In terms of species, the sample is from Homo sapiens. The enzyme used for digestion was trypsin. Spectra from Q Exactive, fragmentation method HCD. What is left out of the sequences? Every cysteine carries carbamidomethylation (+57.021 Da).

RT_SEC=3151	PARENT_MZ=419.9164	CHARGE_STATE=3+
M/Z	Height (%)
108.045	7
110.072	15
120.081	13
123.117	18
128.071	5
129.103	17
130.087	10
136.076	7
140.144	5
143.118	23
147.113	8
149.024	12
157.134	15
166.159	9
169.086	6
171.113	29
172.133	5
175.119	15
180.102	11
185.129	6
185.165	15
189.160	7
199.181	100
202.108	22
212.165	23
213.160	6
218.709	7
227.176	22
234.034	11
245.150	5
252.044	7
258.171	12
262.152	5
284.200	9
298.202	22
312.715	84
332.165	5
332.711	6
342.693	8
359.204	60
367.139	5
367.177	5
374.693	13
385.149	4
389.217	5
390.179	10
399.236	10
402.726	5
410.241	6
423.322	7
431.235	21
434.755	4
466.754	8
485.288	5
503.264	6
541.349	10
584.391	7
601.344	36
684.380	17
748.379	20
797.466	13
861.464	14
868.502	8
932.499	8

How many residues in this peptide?
Residues: 10.

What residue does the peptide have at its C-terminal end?
The residue is arginine (R).

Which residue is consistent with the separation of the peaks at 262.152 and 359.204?
For a gap of 97.052, the match is proline (P), with residue mass 97.053.

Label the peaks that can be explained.
y1 (175.119) | y2 (262.152) | y3 (359.204) | y4 (601.344) | y5 (748.379) | y5++ (374.693) | y6 (861.464) | y6++ (431.235) | y7 (932.499) | y7++ (466.754) | b2 (227.176) | y5-CH4SO (684.380) | y5-CH4SO++ (342.693) | y6-CH4SO (797.466) | y6-CH4SO++ (399.236) | y7-CH4SO (868.502) | y7-CH4SO++ (434.755) | a2 (199.181) | internal-IVA (284.200) | internal-ALM[+15.9949] (332.165) | internal-LM[+15.9949]K[+114.0429] (503.264)

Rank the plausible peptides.
LIVALM[+15.9949]K[+114.0429]PSR, probability 99%

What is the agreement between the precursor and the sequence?
The m/z should be 419.9164 in theory, so the error is -0.1 ppm.

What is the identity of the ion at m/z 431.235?
It is y6++ at m/z 431.235: the last 6 residues (LMKPSR), charge 2+.